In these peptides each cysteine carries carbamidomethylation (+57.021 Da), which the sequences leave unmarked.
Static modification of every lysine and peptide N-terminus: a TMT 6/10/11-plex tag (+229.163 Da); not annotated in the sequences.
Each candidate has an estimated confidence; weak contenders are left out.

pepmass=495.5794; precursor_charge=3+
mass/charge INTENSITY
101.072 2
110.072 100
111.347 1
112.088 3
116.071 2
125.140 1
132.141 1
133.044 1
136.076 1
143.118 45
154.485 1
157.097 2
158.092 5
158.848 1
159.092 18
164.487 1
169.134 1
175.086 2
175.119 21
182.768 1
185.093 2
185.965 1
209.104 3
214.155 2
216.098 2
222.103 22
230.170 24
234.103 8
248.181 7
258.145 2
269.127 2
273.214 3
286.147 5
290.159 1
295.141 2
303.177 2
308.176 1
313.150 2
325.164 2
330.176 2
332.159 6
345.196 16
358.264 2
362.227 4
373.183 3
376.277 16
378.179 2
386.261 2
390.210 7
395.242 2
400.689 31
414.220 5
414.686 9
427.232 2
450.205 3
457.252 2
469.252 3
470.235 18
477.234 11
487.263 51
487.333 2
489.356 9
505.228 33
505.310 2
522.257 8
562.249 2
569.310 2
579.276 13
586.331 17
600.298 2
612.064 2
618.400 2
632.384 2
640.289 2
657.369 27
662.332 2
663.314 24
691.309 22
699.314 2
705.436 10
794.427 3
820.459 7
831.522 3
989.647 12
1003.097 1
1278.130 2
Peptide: DCWHAVPSQR
Assignment confidence: 0.99
Competing matches: -
Formula: C61[13C]4H98N19[15N]O18S; Theoretical neutral mass: 1483.7193 Da; Bond coverage: 9 of 9
What each peak is: 101.072 -> Imm-Q | 110.072 -> Imm-H | 112.088 -> Imm-R-NH3 | 133.044 -> Imm-C(cam) | 157.097 -> PS-CO internal | 158.092 -> y1-NH3 | 159.092 -> Imm-W | 175.119 -> y1 | 185.093 -> PS internal | 209.104 -> HA internal | 216.098 -> SQ internal | 230.170 -> cleaved tag | 295.141 -> PSQ-H2O internal | 303.177 -> y2 | 313.150 -> PSQ internal | 345.196 -> b1 | 373.183 -> y3-NH3 | 390.210 -> y3 | 414.686 -> b4 2+ | 450.205 -> b5 2+ | 469.252 -> y4-H2O | 470.235 -> y4-NH3 | 477.234 -> a2 | 487.263 -> y4 | 505.228 -> b2 | 569.310 -> y5-NH3 | 586.331 -> y5 | 657.369 -> y6 | 663.314 -> a3 | 691.309 -> b3 | 794.427 -> y7

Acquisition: The material is from Homo sapiens. Protein cleavage by trypsin.